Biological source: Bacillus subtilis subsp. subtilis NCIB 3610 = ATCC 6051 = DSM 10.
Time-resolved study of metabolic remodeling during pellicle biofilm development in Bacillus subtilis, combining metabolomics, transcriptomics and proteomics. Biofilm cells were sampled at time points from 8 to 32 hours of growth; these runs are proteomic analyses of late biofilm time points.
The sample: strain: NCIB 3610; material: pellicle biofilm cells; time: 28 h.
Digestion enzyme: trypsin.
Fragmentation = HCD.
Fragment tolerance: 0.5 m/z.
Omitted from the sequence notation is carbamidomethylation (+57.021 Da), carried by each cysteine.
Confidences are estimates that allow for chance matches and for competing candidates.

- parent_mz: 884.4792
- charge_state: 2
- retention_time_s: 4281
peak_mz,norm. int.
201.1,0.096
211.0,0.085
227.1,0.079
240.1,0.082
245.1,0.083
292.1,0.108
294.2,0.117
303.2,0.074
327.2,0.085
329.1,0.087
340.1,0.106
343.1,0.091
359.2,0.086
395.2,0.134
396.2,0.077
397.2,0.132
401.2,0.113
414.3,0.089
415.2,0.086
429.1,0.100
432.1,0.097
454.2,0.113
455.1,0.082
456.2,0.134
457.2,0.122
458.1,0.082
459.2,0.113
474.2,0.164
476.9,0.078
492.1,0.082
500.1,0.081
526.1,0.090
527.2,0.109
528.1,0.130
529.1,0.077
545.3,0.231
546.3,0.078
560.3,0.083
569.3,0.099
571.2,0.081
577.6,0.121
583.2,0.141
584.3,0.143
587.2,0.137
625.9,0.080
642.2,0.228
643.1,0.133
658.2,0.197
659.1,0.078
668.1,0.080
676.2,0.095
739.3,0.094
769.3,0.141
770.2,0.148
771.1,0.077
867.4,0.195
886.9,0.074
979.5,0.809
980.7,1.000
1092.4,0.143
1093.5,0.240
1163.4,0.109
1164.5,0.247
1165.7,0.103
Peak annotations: 294.2 = y2 +FK; 395.2 = y3 +T; 526.1 = y4 +M; 583.2 = y5 +G; 769.3 = y6 +W; 979.5 = y8 +PI; 1092.4 = y9 +I; 1163.4 = y10 +A; 201.1 = b2 +LS; 492.1 = b5 +FGS; 676.2 = b7 +LA; 474.2 = b5-H2O; 587.2 = b6-H2O; 658.2 = b7-H2O; 659.1 = b7-H2O isotope
Peptide: LSFGSLAIPIWGMTFK, probability 0.99
Calculated monoisotopic mass: 1766.9429 Da; Mass error: +0.5 ppm; Share of listed intensity explained: 29%; Protein match: Uncharacterized protein YqfD (yqfD, P54469); Location: 275-290; Taxon: Bacillus subtilis; Neutral mass: 1766.944 Da